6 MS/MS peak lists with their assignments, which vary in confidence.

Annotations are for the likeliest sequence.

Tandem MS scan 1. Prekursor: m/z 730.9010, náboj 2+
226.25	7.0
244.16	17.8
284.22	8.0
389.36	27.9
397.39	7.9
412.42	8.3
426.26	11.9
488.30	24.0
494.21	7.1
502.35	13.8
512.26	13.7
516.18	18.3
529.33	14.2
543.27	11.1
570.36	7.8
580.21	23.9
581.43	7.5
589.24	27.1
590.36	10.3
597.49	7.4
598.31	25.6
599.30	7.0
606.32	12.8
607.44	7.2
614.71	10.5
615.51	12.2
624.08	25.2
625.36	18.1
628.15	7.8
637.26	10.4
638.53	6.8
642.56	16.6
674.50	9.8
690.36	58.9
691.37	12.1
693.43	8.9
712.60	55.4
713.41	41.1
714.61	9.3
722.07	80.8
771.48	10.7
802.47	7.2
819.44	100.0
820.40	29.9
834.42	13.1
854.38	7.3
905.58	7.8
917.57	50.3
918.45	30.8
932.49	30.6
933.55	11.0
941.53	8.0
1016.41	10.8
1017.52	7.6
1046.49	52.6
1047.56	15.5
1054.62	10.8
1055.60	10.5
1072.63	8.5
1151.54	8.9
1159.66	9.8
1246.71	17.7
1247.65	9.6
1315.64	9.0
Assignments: y3 (389.36); y4 (502.35); y5 (589.24); y6 (690.36); y7 (819.44); y8 (932.49); y9 (1046.49); y10 (1159.66); y11 (1246.71); y11++ (624.08); y12++ (674.50); b5 (529.33); b6 (642.56); b7 (771.48); b10 (1072.63); y7-NH3 (802.47); b3-H2O (284.22); b4-H2O (397.39); b5-NH3 (512.26); b6-NH3 (625.36); b8-H2O (854.38); b9-H2O (941.53); b10-H2O (1054.62); parent-H2O++ (722.07); y5 M+1 (590.36); y6 M+1 (691.37); y7 M+1 (820.40); y8 M+1 (933.55); y9 M+1 (1047.56); y11 M+1 (1247.65)
Proposed peptides: {"LTSLNIETSLNQK": 0.99}
Mods: none
Residues the ladder does not order: N11-K13

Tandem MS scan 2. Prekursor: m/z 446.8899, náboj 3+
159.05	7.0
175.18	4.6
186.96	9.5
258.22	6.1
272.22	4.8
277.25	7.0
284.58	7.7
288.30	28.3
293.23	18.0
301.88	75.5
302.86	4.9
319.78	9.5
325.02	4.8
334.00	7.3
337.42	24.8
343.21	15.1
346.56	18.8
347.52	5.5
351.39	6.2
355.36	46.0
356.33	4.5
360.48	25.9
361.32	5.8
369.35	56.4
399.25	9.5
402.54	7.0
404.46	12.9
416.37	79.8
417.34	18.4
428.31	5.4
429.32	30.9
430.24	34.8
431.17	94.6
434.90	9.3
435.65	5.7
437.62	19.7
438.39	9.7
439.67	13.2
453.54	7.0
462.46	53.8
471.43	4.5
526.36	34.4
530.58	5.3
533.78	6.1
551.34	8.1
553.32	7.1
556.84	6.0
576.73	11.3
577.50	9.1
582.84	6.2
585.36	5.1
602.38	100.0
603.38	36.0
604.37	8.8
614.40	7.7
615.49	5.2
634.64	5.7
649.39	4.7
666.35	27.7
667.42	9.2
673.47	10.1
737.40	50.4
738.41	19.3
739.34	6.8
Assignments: y1 (175.18); y2 (288.30); y3 (416.37); y4 (602.38); y4++ (301.88); y5 (673.47); y5++ (337.42); y9++ (576.73); b5 (553.32); b5++ (277.25); b6 (666.35); b7 (737.40); b7++ (369.35); b8++ (462.46); b9++ (526.36); b10++ (582.84); y4-NH3 (585.36); y3 M+1 (417.34); y4 M+1 (603.38); b6 M+1 (667.42); b7 M+1 (738.41)
Proposed peptides: {"ADNHDLAWQLR": 0.99}
Mods: none
Residues the ladder does not order: A1-D2, N3-D5

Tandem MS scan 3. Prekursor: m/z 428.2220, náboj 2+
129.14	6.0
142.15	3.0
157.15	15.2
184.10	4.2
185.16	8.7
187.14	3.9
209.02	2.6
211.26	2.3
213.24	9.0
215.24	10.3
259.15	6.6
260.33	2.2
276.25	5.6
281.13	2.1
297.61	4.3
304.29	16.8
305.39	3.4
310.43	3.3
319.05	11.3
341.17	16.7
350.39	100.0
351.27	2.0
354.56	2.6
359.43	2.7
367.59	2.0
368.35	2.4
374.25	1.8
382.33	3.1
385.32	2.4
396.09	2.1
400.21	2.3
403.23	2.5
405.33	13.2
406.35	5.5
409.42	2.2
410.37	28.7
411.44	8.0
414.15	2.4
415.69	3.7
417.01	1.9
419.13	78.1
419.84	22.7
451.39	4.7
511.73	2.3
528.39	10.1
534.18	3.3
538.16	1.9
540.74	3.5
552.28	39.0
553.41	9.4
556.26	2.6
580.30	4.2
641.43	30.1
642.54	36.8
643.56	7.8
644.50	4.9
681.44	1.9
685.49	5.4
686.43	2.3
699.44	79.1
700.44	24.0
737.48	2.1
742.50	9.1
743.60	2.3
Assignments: y3 (405.33); y4 (552.28); y5 (699.44); y5++ (350.39); b2 (157.15); b3 (304.29); b4 (451.39); b5 (580.30); a2 (129.14); parent-H2O++ (419.13); y4 M+1 (553.41); y5 M+1 (700.44)
Proposed peptides: {"GVFFETR": 0.99}
Mods: none
Residues the ladder does not order: G1-V2, T6-R7

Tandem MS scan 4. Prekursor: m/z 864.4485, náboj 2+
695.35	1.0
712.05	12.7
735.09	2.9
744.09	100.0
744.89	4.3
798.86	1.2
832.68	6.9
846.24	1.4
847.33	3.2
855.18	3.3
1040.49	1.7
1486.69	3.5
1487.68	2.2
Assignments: y13 (1486.69); y13++ (744.09); y13-H2O++ (735.09); b13-H2O++ (712.05); y13 M+1 (1487.68)
Proposed peptides: {"IQPPAGM[+15.9949]HYTSQLLR": 0.60}

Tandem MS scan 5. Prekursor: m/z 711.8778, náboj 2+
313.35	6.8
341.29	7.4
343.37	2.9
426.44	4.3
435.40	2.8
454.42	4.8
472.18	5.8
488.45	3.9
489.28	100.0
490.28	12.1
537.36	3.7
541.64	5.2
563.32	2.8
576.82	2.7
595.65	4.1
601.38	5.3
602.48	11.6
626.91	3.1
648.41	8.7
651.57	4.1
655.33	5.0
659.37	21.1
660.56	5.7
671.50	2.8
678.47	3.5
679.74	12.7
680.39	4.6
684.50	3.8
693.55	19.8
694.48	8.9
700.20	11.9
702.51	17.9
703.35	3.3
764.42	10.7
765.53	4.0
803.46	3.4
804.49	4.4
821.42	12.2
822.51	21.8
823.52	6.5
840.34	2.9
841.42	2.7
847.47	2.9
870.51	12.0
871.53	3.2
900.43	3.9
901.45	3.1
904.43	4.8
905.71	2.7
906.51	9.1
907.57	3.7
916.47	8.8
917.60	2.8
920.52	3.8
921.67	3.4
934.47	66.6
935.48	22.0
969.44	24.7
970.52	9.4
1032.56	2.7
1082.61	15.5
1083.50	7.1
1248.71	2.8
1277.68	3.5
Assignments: y4 (489.28); y5 (602.48); y6 (659.37); y7 (822.51); y8 (969.44); y9 (1082.61); y11++ (626.91); y12++ (655.33); b4 (341.29); b5 (454.42); b6 (601.38); b7 (764.42); b8 (821.42); b9 (934.47); y4-NH3 (472.18); b8-H2O (803.46); b9-H2O (916.47); a9 (906.51); a12 (1248.71); y4 M+1 (490.28); y6 M+1 (660.56); b7 M+1 (765.53); y7 M+1 (823.52); b9-H2O M+1 (917.60); b9 M+1 (935.48); y8 M+1 (970.52); y9 M+1 (1083.50)
Proposed peptides: {"IGGLLM[+15.9949]YGIPNMK": 0.99}
Mods: oxidation on M6
Residues the ladder does not order: G3-L4, P10-K13

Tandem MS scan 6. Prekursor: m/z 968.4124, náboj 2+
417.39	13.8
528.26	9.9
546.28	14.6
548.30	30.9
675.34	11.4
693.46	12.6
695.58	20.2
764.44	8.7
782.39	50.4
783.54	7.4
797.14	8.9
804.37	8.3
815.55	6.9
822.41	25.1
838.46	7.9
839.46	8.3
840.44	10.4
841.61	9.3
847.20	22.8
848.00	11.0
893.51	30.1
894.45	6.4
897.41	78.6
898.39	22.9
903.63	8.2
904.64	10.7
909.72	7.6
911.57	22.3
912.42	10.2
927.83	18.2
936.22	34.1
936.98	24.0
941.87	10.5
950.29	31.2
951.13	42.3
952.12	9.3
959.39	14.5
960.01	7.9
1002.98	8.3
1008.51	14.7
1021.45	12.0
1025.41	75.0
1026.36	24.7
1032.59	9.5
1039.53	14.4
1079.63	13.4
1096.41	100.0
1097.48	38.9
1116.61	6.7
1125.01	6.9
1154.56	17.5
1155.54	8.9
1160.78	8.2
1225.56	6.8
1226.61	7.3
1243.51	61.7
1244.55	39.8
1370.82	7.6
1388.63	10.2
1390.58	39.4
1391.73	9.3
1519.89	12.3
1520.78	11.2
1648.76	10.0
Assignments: y3 (417.39); y4 (548.30); y6 (782.39); y7 (897.41); y8 (1025.41); y9 (1096.41); y10 (1243.51); y11 (1390.58); y13++ (797.14); b5 (546.28); b6 (693.46); b7 (840.44); b8 (911.57); b9 (1039.53); b10 (1154.56); b12 (1388.63); y6-H2O (764.44); y8-NH3 (1008.51); y10-H2O (1225.56); y10-NH3 (1226.61); y14-H2O++ (838.46); b5-H2O (528.26); b6-H2O (675.34); b7-H2O (822.41); b8-H2O (893.51); b9-H2O (1021.45); parent-H2O++ (959.39); y6 M+1 (783.54); y7 M+1 (898.39); b8 M+1 (912.42); y8 M+1 (1026.36); y9 M+1 (1097.48); b10 M+1 (1155.54); y10 M+1 (1244.55); y11 M+1 (1391.73)
Proposed peptides: {"LETSDFFAQDSM[+15.9949]MQNR": 0.95}
Mods: oxidation on M12
Residues the ladder does not order: L1-T3, S4-D5, S11-M12, Q14-R16

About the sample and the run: The study's record names Bathymodiolus thermophilus and Bathymodiolus azoricus. Sample conditions: material: gill tissue. Proteins were digested with trypsin. Fragment m/z values are accurate only to about 0.5.